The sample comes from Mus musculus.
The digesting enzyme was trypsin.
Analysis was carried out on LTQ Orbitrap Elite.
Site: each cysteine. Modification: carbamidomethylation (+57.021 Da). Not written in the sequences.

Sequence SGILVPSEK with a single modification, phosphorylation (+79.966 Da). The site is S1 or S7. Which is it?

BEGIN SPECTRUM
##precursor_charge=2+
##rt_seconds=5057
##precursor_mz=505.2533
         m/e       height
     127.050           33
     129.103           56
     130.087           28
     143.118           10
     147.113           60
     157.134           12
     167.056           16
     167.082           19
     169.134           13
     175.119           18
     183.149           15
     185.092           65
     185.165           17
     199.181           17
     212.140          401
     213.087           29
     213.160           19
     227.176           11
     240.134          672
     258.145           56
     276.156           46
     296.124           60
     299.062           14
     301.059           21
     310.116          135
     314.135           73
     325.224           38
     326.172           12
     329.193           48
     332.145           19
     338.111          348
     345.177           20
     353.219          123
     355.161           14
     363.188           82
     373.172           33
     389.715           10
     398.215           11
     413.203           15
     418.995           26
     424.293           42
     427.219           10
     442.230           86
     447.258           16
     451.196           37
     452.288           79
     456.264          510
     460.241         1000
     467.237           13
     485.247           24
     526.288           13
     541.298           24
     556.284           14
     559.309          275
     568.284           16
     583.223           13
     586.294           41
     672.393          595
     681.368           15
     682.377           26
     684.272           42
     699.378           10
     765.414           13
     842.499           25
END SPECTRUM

The signal assigned to b3 at 338.111, y4 at 460.241 and y6 at 672.393 is compatible with S1 and not with S7. Result: site S1, S[Phospho]GILVPSEK.

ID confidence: near certain
Explained peaks:
127.050 → b2-H3PO4
129.103 → y1-H2O
130.087 → y1-NH3
147.113 → y1
167.082 → internal PS-H2O
185.092 → internal PS
185.165 → internal LV-CO
199.181 → internal IL-CO
213.160 → internal LV
227.176 → internal IL
240.134 → b3-H3PO4
258.145 → y2-H2O
276.156 → y2
296.124 → internal PSE-H2O
310.116 → a3
314.135 → internal PSE
338.111 → b3
345.177 → y3-H2O
353.219 → b4-H3PO4
363.188 → y3
413.203 → internal VPSE
442.230 → y4-H2O
451.196 → b4
452.288 → b5-H3PO4
456.264 → precursor-H3PO4++
460.241 → y4
541.298 → y5-H2O
559.309 → y5
672.393 → y6
765.414 → b8-H3PO4
842.499 → y8